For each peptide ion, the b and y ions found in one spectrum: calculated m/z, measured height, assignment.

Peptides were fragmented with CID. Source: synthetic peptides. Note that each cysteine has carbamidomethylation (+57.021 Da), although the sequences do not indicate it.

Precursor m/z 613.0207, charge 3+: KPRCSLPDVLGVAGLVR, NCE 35
226.15(10) = b_2
274.19(20) = y_2
371.71(50) = b_6++
382.26(20) = b_3
387.27(20) = y_3
392.76(20) = y_8++
420.23(20) = b_7++
444.29(220) = y_4
477.74(270) = b_8++
499.80(20) = y_10++
515.33(260) = y_5
527.28(400) = b_9++
542.29(50) = b_4
548.33(150) = y_11++
583.82(999) = b_10++
604.87(20) = y_12++
648.39(40) = y_13++
661.87(380) = b_12++
671.42(659) = y_7
697.38(370) = b_13++
725.90(60) = b_14++
728.40(10) = y_14++
742.40(130) = b_6
782.44(60) = b_15++
784.50(200) = y_8
806.45(40) = y_15++
831.97(40) = b_16++
839.46(10) = b_7
854.98(60) = y_16++
883.57(100) = y_9
954.48(20) = b_8
998.60(20) = y_10
1053.55(30) = b_9
1095.65(40) = y_11

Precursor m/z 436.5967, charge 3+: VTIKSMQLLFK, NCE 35
201.12(160) = b_2
260.68(10) = y_4++
294.18(30) = y_2
394.72(70) = b_7++
407.27(100) = y_3
451.26(20) = b_8++
497.79(70) = y_8++
520.35(140) = y_4
554.33(999) = y_9++
604.86(879) = y_10++
648.41(30) = y_5
660.37(20) = b_6
788.43(30) = b_7
866.48(40) = y_7

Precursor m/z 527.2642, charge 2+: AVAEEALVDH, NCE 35
156.08(10) = y_1
171.11(180) = b_2
242.15(100) = b_3
271.10(140) = y_2
370.17(350) = y_3
371.19(150) = b_4
406.69(10) = y_7++
442.21(400) = y_8++
483.26(320) = y_4
491.75(60) = y_9++
500.24(230) = b_5
554.29(280) = y_5
571.27(150) = b_6
683.34(310) = y_6
684.36(330) = b_7
783.42(120) = b_8
812.38(220) = y_7
883.42(999) = y_8
898.45(20) = b_9